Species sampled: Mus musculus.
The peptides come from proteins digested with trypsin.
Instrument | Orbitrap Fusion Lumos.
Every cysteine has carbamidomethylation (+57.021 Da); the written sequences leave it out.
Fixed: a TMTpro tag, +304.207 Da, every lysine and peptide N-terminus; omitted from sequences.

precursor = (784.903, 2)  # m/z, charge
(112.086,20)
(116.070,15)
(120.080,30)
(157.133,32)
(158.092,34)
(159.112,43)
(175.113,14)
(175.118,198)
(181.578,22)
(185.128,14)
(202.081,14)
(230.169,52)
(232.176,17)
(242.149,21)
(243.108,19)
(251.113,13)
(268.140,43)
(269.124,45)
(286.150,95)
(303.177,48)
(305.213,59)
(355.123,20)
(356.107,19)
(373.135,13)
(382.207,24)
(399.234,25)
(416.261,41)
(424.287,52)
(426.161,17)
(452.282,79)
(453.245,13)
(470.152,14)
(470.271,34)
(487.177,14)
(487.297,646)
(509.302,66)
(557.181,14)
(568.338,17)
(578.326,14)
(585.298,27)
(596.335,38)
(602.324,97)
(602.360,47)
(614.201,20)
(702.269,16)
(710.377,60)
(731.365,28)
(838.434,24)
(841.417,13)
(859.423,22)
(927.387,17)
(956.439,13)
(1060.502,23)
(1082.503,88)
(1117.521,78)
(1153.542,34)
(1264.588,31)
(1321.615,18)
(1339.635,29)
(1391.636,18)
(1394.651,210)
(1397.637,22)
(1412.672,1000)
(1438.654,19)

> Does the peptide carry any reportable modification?
Modifications to report: none.

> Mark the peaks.
Imm-R-NH3 (112.086) | Imm-F (120.080) | int AL-CO (157.133) | y1-NH3 (158.092) | y1 (175.118) | int AL (185.128) | int SN (202.081) | int LQ (242.149) | int NQ (243.108) | y2-NH3 (286.150) | y2 (303.177) | intact tag (305.213) | int QED-H2O (355.123) | int QED (373.135) | y3-NH3 (399.234) | y3 (416.261) | a1 (424.287) | b1 (452.282) | y4-NH3 (470.271) | int NQED (487.177) | y4 (487.297) | b2 (509.302) | a3 (568.338) | b3-H2O (578.326) | y5-NH3 (585.298) | b3 (596.335) | y5 (602.324) | b4 (710.377) | y6 (731.365) | b5 (838.434) | y7-H2O (841.417) | y7 (859.423) | y8-NH3 (956.439) | y9 (1060.502) | b7 (1082.503) | y10 (1117.521) | b8 (1153.542)

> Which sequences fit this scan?
FGSNQEDALQR
Assignment confidence: 0.99

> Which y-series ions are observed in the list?
y1, y2, y3, y4, y5, y6, y7, y9 and y10.